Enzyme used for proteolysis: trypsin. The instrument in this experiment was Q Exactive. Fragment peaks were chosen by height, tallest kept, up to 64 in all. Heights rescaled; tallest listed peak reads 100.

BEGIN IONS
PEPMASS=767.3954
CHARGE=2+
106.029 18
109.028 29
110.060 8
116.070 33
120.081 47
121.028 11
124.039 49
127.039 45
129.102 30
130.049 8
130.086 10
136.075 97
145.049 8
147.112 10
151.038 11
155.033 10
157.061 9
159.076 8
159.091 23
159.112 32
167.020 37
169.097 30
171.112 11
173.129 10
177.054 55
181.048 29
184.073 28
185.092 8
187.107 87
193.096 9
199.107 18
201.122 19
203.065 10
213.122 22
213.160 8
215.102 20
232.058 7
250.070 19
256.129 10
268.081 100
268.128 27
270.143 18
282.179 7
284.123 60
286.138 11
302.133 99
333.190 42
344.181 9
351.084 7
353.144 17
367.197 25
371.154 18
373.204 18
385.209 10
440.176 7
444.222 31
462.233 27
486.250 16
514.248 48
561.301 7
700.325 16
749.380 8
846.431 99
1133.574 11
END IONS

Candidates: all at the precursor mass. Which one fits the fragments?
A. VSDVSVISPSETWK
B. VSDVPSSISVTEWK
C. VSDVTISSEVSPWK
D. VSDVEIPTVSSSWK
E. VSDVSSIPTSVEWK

(E)

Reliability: 99%
Interpreted peaks: 147.112 [y1] | 333.190 [y2] | 462.233 [y3] | 561.301 [y4] | 749.380 [y6] | 846.431 [y7] | 1133.574 [y10] | 187.107 [b2] | 302.133 [b3] | 129.102 [y1-H2O] | 130.086 [y1-NH3] | 444.222 [y3-H2O] | 169.097 [b2-H2O] | 284.123 [b3-H2O] | 159.112 [a2] | 268.128 [internal PTS-H2O] | 286.138 [internal PTS] | 385.209 [internal SSIP] | 514.248 [internal PTSVE] | 700.325 [internal PTSVEW] | 159.091 [immonium W]